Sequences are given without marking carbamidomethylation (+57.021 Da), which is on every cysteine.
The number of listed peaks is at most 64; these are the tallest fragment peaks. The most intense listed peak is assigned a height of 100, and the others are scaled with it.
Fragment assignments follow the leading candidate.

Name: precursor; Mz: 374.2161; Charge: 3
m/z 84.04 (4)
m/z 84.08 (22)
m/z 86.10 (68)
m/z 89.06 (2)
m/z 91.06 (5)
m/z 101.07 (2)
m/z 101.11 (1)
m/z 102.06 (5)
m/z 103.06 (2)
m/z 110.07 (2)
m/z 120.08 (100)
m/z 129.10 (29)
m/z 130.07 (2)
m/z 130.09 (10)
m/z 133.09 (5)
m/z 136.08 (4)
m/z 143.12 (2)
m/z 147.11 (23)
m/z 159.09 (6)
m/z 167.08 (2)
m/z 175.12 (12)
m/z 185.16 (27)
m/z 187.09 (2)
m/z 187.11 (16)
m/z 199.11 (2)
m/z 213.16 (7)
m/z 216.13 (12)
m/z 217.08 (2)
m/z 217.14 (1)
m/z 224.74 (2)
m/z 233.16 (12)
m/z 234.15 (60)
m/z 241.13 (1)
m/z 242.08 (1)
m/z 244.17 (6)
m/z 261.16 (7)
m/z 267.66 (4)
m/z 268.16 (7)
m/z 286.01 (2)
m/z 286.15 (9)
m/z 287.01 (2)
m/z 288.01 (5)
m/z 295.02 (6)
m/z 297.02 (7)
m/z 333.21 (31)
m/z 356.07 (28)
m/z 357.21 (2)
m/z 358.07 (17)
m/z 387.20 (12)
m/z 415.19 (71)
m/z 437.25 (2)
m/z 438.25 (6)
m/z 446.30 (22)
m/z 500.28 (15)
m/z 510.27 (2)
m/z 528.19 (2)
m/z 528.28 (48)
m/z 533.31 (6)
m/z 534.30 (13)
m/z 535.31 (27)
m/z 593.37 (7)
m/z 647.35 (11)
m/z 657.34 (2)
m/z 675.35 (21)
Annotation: y1 at 147.11, y2 at 234.15, y3 at 333.21, y4 at 446.30, y5 at 593.37, b2 at 286.15, b3 at 415.19, b4 at 528.28, b5 at 675.35, y1-H2O at 129.10, y1-NH3 at 130.09, y2-H2O at 216.13, b4-H2O at 510.27, b5-H2O at 657.34, a3 at 387.20, a4 at 500.28, a5 at 647.35, internal LV-CO at 185.16, internal VS at 187.11, internal LV at 213.16, internal LF-CO at 233.16, internal LF at 261.16, E-H2O immonium at 84.04, K-NH3 immonium at 84.08, L/I immonium at 86.10, K immonium at 101.11, E immonium at 102.06, F immonium at 120.08, y2-H2O 13C at 217.14
First choice: REELFLVSK, very high, 99%
Modified residues: none
Chemical formula: C51H85N13O15
Matched intensity: 77%
Bond coverage: 7 of 8
Protein: NADP-dependent oxidoreductase domain-containing protein (BJF96_g1088, A0A2J8CTC6)
Position in protein: 72-80
Organism: Verticillium dahliae
Order taken from the database: R1-E2

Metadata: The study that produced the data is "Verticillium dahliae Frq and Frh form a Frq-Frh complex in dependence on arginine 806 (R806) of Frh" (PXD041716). The sample analysed here came from Verticillium dahliae JR2. Sample details: strain: JR2; material: mycelium; medium: simulated xylem medium; time: 2 days; extract: GFP pull-down eluate. The peptides come from proteins digested with trypsin. For these measurements the instrument was Q Exactive HF. These are deconvoluted peaks, so an ion of higher charge, the precursor included, can appear at its 1+ m/z.